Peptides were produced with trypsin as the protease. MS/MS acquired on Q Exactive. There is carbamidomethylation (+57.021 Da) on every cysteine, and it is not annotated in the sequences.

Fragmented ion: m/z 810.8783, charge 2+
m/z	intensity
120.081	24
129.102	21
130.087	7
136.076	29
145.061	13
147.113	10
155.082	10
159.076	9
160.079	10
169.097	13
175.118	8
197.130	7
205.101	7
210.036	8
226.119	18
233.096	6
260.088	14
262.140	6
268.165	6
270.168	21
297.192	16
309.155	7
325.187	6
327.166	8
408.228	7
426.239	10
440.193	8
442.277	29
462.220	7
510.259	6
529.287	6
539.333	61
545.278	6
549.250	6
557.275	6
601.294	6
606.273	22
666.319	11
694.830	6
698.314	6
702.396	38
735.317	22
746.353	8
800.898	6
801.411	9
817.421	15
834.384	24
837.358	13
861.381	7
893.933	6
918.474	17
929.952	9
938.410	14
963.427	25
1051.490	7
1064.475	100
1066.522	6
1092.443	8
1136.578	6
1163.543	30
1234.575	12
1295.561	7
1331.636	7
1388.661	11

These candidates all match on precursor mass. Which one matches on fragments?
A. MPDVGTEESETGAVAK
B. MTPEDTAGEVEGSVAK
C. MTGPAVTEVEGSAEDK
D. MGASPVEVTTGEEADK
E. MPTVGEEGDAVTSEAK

The answer is C. Matched b and y ions per candidate: 1 for A, 4 for B, 17 for C, 3 for D and 1 for E.

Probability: 99%
Peak annotations:
y1-H2O 129.10
y1-NH3 130.09
y1 147.11
a2 205.10
internal GPA 226.12
b2 233.10
y2 262.14
internal PAV 268.17
internal GPAV 325.19
internal TGPA 327.17
b5-H2O 440.19
y4 462.22
y5 549.25
b6 557.28
y6 606.27
y13^2 666.32
y14^2 694.83
y7 735.32
y8 834.38
y9 963.43
y10 1064.48
y11 1163.54
y12 1234.58
y13 1331.64
y14 1388.66